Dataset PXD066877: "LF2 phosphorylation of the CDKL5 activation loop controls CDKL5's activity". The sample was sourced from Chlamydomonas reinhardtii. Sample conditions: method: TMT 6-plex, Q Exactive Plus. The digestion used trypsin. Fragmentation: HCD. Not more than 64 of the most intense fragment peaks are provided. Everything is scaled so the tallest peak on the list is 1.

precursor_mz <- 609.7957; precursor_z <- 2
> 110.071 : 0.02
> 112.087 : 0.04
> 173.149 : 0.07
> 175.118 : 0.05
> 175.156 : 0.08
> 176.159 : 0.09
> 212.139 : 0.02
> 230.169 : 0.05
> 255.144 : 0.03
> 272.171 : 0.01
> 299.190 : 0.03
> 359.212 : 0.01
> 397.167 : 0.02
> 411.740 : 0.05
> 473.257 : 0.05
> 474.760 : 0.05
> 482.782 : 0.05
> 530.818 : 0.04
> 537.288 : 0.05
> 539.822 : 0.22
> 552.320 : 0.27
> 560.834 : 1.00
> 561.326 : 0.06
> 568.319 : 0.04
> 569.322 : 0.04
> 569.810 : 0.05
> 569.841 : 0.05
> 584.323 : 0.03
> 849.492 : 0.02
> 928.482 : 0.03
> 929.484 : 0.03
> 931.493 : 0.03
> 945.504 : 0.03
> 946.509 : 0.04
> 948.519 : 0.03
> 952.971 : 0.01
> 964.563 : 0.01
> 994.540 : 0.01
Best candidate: [+229.1629]-EVGS[+79.9663]PQHR - fairly high, 90%
Modified residues: a TMT 6/10/11-plex tag on the N-terminus and phosphorylation on S4
Elemental formula: C45[13C]4H81N15[15N]O18P
Share of listed intensity explained: 10%
Bond coverage: 3 of 7
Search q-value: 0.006
Protein's organism: Chlamydomonas reinhardtii
Precursor neutral mass: 1217.577 Da
Peak annotations: {"imm H": 110.071, "imm R-NH3": 112.087, "y1": 175.118, "cleaved tag": 230.169, "b1": 359.212, "y4": 537.288, "b4-H3PO4": 584.323, "b7-H3PO4": 946.509}